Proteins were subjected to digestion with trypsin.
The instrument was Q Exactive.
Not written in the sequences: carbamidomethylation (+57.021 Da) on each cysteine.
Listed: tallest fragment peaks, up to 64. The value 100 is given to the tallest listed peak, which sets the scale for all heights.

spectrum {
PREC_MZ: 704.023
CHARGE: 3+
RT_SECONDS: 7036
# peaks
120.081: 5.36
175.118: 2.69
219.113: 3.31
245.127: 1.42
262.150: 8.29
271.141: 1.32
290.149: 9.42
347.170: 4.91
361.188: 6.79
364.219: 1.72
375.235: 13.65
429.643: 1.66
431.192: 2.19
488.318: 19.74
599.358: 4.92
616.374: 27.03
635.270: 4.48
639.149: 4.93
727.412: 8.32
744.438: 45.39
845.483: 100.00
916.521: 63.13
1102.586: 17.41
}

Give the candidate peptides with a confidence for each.
AAFAQFGSDLDAATQQLLSR
P(correct): 0.99

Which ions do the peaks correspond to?
120.081  imm F
175.118  y1
219.113  int. AF
245.127  y2-NH3
262.150  y2
290.149  b3
347.170  int. FAQ
361.188  b4
375.235  y3
488.318  y4
599.358  y5-NH3
616.374  y5
727.412  y6-NH3
744.438  y6
845.483  y7
916.521  y8
1102.586  y10

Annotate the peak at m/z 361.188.
You are looking at b4 at m/z 361.188, which corresponds to the first 4 residues (AAFA), charge 1+.